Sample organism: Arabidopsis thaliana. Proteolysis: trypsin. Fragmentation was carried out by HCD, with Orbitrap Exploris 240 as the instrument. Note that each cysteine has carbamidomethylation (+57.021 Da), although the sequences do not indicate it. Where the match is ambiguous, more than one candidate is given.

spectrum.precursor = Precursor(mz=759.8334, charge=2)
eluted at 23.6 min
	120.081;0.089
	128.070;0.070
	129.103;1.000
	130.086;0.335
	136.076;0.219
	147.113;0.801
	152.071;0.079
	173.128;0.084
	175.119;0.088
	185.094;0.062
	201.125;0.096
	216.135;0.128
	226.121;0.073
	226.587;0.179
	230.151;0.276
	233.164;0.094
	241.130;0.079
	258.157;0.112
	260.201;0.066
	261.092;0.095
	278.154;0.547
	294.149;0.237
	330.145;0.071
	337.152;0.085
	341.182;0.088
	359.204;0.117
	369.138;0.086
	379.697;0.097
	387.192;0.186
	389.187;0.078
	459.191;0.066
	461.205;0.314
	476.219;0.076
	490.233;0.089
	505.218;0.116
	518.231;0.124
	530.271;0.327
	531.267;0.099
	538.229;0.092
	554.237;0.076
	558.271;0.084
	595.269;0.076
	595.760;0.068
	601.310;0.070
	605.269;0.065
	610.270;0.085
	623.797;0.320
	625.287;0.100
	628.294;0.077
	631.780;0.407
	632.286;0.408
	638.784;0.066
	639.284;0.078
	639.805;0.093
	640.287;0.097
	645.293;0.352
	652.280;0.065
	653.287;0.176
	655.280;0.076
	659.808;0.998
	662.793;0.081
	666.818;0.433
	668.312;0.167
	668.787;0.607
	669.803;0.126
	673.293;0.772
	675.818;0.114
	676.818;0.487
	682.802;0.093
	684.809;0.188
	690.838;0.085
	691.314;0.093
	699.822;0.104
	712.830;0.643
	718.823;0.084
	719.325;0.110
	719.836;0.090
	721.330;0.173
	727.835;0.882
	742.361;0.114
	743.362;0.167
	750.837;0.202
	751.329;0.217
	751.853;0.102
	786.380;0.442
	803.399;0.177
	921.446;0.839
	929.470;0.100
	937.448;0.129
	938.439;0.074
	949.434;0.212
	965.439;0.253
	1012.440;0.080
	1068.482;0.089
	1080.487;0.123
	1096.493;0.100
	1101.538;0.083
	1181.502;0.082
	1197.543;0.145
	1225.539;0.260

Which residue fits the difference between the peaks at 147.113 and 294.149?
Gap 147.036: methionine (M) with oxidation, residue mass 147.035.

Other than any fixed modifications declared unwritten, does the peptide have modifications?
Yes. The peptide carries the following: oxidation on M9 and oxidation on M11.

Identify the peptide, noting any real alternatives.
* TREGNDLYM[Oxidation]EM[Oxidation]K (confidence 0.99)

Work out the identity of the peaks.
[(147.113, "y1 +K"), (294.149, "y2 +M[Oxidation]"), (538.229, "y8++"), (258.157, "b2 +TR"), (387.192, "b3 +E"), (558.271, "b5 +GN"), (673.293, "b6 +D"), (337.152, "b6++"), (786.380, "b7 +L"), (949.434, "b8 +Y"), (1096.493, "b9 +M[Oxidation]"), (1225.539, "b10 +E"), (129.103, "y1-H2O"), (130.086, "y1-NH3"), (230.151, "y2-CH4SO"), (241.130, "b2-NH3"), (655.280, "b6-H2O"), (359.204, "a3"), (530.271, "a5"), (921.446, "a8"), (1068.482, "a9"), (727.835, "parent-CH4SO++"), (750.837, "parent-H2O++"), (751.329, "parent-NH3++"), (136.076, "Imm-Y")]

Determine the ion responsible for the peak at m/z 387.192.
m/z 387.192 = b3; the first 3 residues (TRE), charge 1+.

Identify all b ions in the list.
b2, b3, b5, b6, b7, b8, b9 and b10.